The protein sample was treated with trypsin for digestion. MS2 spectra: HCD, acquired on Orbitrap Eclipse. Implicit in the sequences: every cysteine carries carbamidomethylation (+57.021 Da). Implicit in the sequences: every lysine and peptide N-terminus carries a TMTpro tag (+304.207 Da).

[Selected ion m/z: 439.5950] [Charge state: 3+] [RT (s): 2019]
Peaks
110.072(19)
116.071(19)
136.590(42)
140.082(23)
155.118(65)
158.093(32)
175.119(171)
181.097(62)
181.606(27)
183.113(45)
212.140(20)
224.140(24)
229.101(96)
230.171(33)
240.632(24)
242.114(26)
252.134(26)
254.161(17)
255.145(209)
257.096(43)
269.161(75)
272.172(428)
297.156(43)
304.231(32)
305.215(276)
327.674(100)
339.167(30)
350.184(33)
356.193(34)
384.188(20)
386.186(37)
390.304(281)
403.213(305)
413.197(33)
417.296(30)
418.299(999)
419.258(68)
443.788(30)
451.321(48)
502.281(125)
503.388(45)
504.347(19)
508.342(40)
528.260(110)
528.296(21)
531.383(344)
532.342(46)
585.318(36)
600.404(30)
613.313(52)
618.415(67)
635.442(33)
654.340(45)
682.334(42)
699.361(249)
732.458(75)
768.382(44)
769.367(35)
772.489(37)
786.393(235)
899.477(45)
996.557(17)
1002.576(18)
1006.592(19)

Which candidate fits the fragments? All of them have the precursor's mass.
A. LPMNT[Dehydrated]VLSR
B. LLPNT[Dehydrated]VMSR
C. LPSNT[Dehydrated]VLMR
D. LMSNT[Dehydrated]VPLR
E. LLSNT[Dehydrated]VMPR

Option E: LLSNT[Dehydrated]VMPR. How many b and y ions does each candidate match? 3 for A, 5 for B, 3 for C, 3 for D and 14 for E.

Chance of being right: 0.90
Peak annotations:
mz,ion
136.59,y2^2
155.12,int(T[Dehydrated]V-CO)
158.09,y1-NH3
175.12,y1
183.11,int(T[Dehydrated]V)
229.10,int(MP)
254.16,y2-H2O
255.15,y2-NH3
272.17,y2
297.16,int(NT[Dehydrated]V)
305.22,whole tag
350.18,y6^2
384.19,int(SNT[Dehydrated]V)
386.19,y3-NH3
390.30,a1
403.21,y3
418.30,b1
502.28,y4
503.39,a2
531.38,b2
585.32,y5
600.40,b3-H2O
618.42,b3
682.33,y6-NH3
699.36,y6
732.46,b4
768.38,y7-H2O
769.37,y7-NH3
786.39,y7
899.48,y8